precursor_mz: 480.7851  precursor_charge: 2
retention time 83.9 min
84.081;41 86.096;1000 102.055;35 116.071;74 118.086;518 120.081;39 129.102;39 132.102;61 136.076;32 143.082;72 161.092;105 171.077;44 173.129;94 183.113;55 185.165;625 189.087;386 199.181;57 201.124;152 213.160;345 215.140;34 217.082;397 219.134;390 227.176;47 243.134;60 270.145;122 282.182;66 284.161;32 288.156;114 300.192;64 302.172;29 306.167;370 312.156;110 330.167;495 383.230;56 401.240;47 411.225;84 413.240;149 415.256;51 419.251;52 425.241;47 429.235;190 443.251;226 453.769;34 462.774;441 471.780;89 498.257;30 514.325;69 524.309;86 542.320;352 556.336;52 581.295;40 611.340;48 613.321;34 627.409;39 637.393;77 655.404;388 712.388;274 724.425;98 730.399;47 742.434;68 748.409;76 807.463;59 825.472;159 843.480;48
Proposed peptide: VISELISTV
ID confidence: very high
Not ruled out: nothing close
Modified residues: none
Calculated mass: 959.5539 Da
Matched intensity: 80%
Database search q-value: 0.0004
Protein: Dynamin-1 (DNM1, Q05193)
Peak identities: y1 at 118.086, y2 at 219.134, y3 at 306.167, y4 at 419.251, y7 at 748.409, b2 at 213.160, b3 at 300.192, b4 at 429.235, b5 at 542.320, b6 at 655.404, b7 at 742.434, b8 at 843.480, y2-H2O at 201.124, y3-H2O at 288.156, y4-H2O at 401.240, y5-H2O at 514.325, y7-H2O at 730.399, b3-H2O at 282.182, b4-H2O at 411.225, b5-H2O at 524.309, b6-H2O at 637.393, b7-H2O at 724.425, b8-H2O at 825.472, a2 at 185.165, a6 at 627.409, prec-H2O²⁺ at 471.780, internal-ST-CO at 161.092, internal-ST-H2O at 171.077, internal-ST at 189.087, internal-LI-CO at 199.181, internal-EL-CO at 215.140, internal-SE at 217.082, internal-LI at 227.176, internal-EL at 243.134, internal-IST-H2O at 284.161, internal-IST at 302.172, internal-ISE-H2O at 312.156, internal-ISE at 330.167, internal-LIST at 415.256, internal-ISEL at 443.251, immonium L/I at 86.096, immonium E at 102.055

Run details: The material is from Homo sapiens. Sample details: run type: fraction series; strain: SK-N-MC expressing HLA-A*02:01; material: cells; health: Ewing sarcoma; treatment: interferon gamma; dose: 100 IU/mL; time: 24 h; extract: HLA class I peptides (bb7.2 immunoprecipitation); fraction: 3. Note that the peptides were measured with no protease digestion. MS instrument: Orbitrap Fusion | fragmentation: HCD.